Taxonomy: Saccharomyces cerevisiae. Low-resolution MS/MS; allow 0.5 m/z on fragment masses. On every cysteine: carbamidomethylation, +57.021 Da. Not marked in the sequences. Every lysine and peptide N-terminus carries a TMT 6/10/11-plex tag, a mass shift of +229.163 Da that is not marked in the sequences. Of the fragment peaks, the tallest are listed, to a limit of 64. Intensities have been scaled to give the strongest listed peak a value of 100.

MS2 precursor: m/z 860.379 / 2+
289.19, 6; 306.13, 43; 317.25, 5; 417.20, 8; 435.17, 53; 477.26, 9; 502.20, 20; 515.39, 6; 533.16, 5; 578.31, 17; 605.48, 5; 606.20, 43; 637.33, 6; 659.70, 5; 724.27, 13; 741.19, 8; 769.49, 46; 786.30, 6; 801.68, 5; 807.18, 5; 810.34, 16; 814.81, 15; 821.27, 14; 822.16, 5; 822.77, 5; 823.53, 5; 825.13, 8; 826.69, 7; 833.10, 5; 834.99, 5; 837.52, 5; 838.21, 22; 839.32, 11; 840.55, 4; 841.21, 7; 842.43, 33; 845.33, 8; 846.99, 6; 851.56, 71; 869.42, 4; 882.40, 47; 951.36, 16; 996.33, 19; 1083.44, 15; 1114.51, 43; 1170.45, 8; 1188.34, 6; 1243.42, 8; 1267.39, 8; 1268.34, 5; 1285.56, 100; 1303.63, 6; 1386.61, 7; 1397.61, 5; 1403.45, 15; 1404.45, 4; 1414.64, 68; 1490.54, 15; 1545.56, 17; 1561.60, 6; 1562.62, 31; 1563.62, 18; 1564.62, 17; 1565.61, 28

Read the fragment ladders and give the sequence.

Precursor neutral mass is 1718.743 Da (m/z 860.379, charge state 2+).

The y ions, taken from the C-terminus, build up from water plus a proton (19.018):
y2 306.13: +287.11 = a mass that would fit M + R, or T + W
y3 435.17: +129.04 = E
y5 637.33: +202.16 = a mass that would fit A + M, or D + S, or T + T
y6 724.27: +86.94 = S
y7 838.21: +113.94 = N
y8 951.36: +113.15 = L/I
y9 1114.51: +163.15 = Y
y10 1243.42: +128.91 = E
y11 1403.45: +160.03 = C(+57.02)
Step from the final y ion to the whole peptide (MH+): 316.30 = S with the terminal +229.16

b series from the N-terminal end, starting value H+ (1.007):
b1 317.25: +316.24 = S with the terminal +229.16
b2 477.26: +160.01 = C(+57.02)
b3 606.20: +128.94 = E
b4 769.49: +163.29 = Y
b5 882.40: +112.91 = L/I
b6 996.33: +113.93 = N
b7 1083.44: +87.11 = S
b8 1170.45: +87.01 = S
b9 1285.56: +115.11 = D
b10 1414.64: +129.08 = E
b11 1545.56: +130.92 = M
From the final b ion to the full peptide (MH+, water subtracted): 156.18 = R

Peptide: SCEYINSSDEMR | calculated mass: 1718.744 Da. The masses do not tell L from I, so that choice is not read from the ladders.

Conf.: confident, 99%
Fragment matches:
1285.56  b9
851.56  precursor-H2O++
1414.64  b10
435.17  y3
882.40  b5
769.49  b4
606.20  b3
306.13  y2
1114.51  y9
838.21  y7
996.33  b6
1545.56  b11
578.31  a3
951.36  y8
1403.45  y11
1083.44  b7
821.27  y7-NH3
724.27  y6
839.32  y7 M+1
477.26  b2
417.20  y3-H2O
1170.45  b8
1267.39  b9-H2O
1243.42  y10
741.19  a4
637.33  y5
822.16  y7-NH3 M+1
1268.34  b9-H2O M+1
317.25  b1
533.16  y4-NH3
1397.61  b10-NH3
1404.45  y11 M+1